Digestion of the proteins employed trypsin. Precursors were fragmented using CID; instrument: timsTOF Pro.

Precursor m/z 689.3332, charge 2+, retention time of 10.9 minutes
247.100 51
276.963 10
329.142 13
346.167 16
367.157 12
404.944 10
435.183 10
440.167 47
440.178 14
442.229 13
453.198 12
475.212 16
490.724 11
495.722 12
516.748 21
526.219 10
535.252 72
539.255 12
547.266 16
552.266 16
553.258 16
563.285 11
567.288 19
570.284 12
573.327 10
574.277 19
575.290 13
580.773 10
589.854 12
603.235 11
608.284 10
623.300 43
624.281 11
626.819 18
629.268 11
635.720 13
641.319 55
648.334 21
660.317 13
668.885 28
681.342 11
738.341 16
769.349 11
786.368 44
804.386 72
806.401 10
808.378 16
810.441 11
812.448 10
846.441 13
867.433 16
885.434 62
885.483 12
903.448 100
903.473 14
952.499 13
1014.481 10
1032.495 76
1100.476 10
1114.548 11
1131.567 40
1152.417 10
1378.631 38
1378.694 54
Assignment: QGPTSVAYVEVNN, 0.99
Mods: none | Calculated monoisotopic mass: 1376.6572 Da | Error: -3.9 ppm | Bond coverage: 6 of 12 | Neutral mass: 1376.652 Da | Termini: one end was not made by the enzyme | Order not shown by the fragments: Q1-V6
Identified fragments:
247.100,y2 +NN
346.167,y3 +V
475.212,y4 +E
574.277,y5 +V
808.378,y7 +AY
570.284,b6
641.319,b7 +A
804.386,b8 +Y
903.448,b9 +V
1032.495,b10 +E
1131.567,b11 +V
329.142,y3-NH3
367.157,b4-NH3
453.198,b5-H2O
552.266,b6-H2O
553.258,b6-NH3
623.300,b7-H2O
786.368,b8-H2O
885.434,b9-H2O
1014.481,b10-H2O
1114.548,b11-NH3
442.229,int VEVN